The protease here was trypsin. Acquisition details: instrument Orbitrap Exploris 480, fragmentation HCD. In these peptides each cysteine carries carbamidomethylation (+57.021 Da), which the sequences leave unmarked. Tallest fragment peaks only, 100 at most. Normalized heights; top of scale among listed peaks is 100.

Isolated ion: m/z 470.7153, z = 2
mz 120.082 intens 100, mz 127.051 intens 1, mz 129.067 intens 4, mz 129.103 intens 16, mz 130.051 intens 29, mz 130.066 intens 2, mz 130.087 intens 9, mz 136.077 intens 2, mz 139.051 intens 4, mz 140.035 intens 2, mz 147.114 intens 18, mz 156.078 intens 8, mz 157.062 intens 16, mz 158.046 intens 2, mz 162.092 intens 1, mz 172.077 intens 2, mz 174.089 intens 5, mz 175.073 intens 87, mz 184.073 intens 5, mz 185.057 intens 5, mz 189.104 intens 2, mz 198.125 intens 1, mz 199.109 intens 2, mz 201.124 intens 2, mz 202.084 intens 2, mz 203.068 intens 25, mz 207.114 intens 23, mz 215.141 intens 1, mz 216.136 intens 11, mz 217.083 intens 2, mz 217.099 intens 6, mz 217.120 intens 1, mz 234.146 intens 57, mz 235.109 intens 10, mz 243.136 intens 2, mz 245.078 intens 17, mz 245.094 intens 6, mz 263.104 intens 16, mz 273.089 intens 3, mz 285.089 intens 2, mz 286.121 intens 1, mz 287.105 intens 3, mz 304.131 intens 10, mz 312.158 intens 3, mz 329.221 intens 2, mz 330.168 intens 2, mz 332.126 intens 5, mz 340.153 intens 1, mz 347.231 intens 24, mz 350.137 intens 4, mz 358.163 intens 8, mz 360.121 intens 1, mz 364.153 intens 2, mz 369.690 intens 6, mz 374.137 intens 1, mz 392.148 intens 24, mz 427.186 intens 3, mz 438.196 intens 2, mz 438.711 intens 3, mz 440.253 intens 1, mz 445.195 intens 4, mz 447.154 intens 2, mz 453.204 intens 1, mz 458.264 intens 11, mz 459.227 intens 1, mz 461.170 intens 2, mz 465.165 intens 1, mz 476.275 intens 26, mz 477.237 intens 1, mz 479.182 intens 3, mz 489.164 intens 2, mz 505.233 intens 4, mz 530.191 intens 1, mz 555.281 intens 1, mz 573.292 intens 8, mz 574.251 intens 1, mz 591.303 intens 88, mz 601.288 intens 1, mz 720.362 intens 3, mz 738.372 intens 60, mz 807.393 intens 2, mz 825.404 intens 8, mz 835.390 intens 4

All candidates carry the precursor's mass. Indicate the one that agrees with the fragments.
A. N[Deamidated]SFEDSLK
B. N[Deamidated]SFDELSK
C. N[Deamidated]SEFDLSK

B, i.e. N[Deamidated]SFDELSK. b and y ion matches: 9 for A, 11 for B and 8 for C.

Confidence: 0.99
Peak labels: imm(F) 120.082, y5 591.303, a2 175.073, y6 738.372, y2 234.146, y4 476.275, b2 203.068, internal-FDE 392.148, y3 347.231, internal-SF-CO 207.114, y1 147.114, internal-DE 245.078, internal-FD 263.104, y1-H2O 129.103, y2-H2O 216.136, y4-H2O 458.264, internal-SF 235.109, y1-NH3 130.087, internal-DEL 358.163, y5-H2O 573.292, y7 825.404, internal-SF-H2O 217.099, y6^2 369.690, b3-H2O 332.126, b2-H2O 185.057, internal-DELS 445.195, internal-FDEL 505.233, b3 350.137, y6-H2O 720.362, internal-SFDE 479.182, internal-ELS-H2O 312.158, internal-LS 201.124, y3-H2O 329.221, y7-H2O 807.393, internal-EL 243.136, internal-DE-CO 217.083, internal-ELS 330.168, b4-H2O 447.154, internal-EL-CO 215.141, b4 465.165, internal-DEL-H2O 340.153, y2-NH3 217.120, internal-FDE-H2O 374.137